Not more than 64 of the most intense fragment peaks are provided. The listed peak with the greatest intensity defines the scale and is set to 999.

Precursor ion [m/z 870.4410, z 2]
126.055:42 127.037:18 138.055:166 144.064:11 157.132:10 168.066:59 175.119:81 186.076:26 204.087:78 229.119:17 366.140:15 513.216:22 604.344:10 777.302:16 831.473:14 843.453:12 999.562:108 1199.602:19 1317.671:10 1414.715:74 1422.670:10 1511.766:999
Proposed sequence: VEPPSGC(pam)PAGAVGGTLTR
ID confidence: 0.40
Ions assigned:
175.119	y1
604.344	y6
831.473	y9
999.562	y11
1317.671	y14
1414.715	y15
1511.766	y16
229.119	b2
513.216	internal PPSGC(pam)

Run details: Taxonomy: Trypanosoma brucei. Sample conditions: material: cells; time: bloodstream form. The proteins were cleaved with trypsin. The instrument was Q Exactive. These are deconvoluted peaks, so an ion of higher charge, the precursor included, can appear at its 1+ m/z.